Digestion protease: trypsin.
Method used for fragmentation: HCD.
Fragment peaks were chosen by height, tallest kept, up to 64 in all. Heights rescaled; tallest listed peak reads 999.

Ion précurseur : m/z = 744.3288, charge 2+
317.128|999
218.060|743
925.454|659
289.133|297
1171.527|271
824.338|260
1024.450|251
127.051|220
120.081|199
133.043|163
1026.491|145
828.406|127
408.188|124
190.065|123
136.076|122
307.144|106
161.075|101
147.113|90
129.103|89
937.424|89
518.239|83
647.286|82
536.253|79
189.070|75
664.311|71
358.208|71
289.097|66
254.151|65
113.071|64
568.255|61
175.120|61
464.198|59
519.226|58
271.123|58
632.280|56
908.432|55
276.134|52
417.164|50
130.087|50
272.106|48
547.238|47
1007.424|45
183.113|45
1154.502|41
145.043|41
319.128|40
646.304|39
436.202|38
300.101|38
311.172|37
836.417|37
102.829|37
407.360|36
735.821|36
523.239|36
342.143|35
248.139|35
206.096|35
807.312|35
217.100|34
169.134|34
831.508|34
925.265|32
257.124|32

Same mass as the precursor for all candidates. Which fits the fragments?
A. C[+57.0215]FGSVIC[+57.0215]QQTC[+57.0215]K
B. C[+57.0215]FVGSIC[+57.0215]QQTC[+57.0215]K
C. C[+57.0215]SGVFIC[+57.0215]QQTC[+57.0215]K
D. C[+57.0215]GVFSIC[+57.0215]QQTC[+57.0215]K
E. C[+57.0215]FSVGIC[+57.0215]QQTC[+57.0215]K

Answer: D

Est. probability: 99%
Fragment matches: {"317.128": "b3", "218.060": "b2", "289.133": "a3", "1171.527": "y9", "824.338": "b7", "1024.450": "y8", "120.081": "imm F", "133.043": "a1", "408.188": "y3", "190.065": "a2", "307.144": "y2", "147.113": "y1", "129.103": "y1-H2O", "937.424": "y7", "518.239": "y4-H2O", "647.286": "y5-NH3", "536.253": "y4", "664.311": "b6", "289.097": "internal C[+57.0215]Q", "464.198": "b4", "519.226": "y4-NH3", "130.087": "y1-NH3", "1007.424": "y8-NH3", "1154.502": "y9-NH3", "646.304": "b6-H2O", "436.202": "a4", "735.821": "precursor-NH3^2", "807.312": "y6-NH3", "257.124": "internal QQ"}